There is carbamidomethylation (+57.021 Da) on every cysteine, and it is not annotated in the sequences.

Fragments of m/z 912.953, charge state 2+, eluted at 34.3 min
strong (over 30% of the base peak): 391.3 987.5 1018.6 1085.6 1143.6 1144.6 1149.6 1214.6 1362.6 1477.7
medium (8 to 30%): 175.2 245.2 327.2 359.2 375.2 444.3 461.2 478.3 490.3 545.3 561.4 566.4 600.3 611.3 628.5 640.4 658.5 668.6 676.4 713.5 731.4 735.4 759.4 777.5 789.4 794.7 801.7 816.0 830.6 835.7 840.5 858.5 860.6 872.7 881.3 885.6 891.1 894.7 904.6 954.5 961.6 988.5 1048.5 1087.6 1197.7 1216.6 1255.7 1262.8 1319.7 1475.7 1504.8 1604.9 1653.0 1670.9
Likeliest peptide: TSLGFGLMGGQSQAVPM(+15.99)K - 0.99
Intensity explained: 26%
Measured neutral mass: 1823.891 Da
Residues whose order the peaks leave open: T1-G4, Q11-Q13, P16-K18
Ion assignments:
359.2 → b4+
391.3 → y3+
478.3 → a5+
490.3 → y4+
545.3 → b6-H2O+
561.4 → y5+
658.5 → b7-H2O+
676.4 → b7+
759.4 → y7-NH3+
789.4 → b8-H2O+
904.6 → y8+
961.6 → y9+
1018.6 → y10+
1149.6 → y11+
1262.8 → y12+
1319.7 → y13+

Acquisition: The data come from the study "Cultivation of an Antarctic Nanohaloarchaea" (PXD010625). The sample: run type: fraction series; organism: Candidatus Nanohaloarchaeum antarcticus with Halorubrum lacusprofundi (enrichment co-culture); material: cells (whole cell protein extract); extract: SDS-PAGE gel slice, in-gel trypsin digest; fraction: gel slice 95-175 kDa. Proteolytic enzyme: trypsin. Acquired on Orbitrap Fusion Lumos. MS2 resolution: low (0.5 m/z tolerance).